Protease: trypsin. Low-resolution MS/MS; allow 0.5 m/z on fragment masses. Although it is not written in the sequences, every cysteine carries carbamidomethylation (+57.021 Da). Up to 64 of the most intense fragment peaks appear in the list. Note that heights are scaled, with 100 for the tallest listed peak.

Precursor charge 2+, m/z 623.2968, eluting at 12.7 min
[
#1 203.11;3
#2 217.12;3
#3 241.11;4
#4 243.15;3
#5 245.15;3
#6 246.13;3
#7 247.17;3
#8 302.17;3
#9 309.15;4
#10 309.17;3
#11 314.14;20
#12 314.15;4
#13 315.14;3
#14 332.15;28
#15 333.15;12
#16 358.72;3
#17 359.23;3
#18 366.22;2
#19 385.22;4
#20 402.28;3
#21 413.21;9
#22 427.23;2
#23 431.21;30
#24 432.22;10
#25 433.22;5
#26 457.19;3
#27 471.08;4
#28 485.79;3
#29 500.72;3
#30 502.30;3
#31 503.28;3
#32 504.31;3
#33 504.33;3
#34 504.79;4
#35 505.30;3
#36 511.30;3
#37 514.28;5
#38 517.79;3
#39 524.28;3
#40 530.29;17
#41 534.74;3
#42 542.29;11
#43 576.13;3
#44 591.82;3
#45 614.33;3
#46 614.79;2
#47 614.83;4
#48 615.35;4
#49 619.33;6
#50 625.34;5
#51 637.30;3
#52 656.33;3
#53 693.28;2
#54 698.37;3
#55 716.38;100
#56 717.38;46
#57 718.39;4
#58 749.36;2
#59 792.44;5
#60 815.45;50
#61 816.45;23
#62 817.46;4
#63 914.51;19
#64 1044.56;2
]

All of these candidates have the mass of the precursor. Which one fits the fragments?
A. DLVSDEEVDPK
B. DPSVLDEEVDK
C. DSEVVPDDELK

(C)

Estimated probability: 99%
Peak labels: 203.11 -> b_2; 314.14 -> b_3-18; 332.15 -> b_3; 358.72 -> y_6^2; 413.21 -> b_4-18; 431.21 -> b_4; 432.22 -> b_4 isotope; 502.30 -> a_5; 504.31 -> y_4; 530.29 -> b_5; 619.33 -> y_5; 698.37 -> y_6-18; 716.38 -> y_6; 717.38 -> y_6 isotope; 815.45 -> y_7; 816.45 -> y_7 isotope; 914.51 -> y_8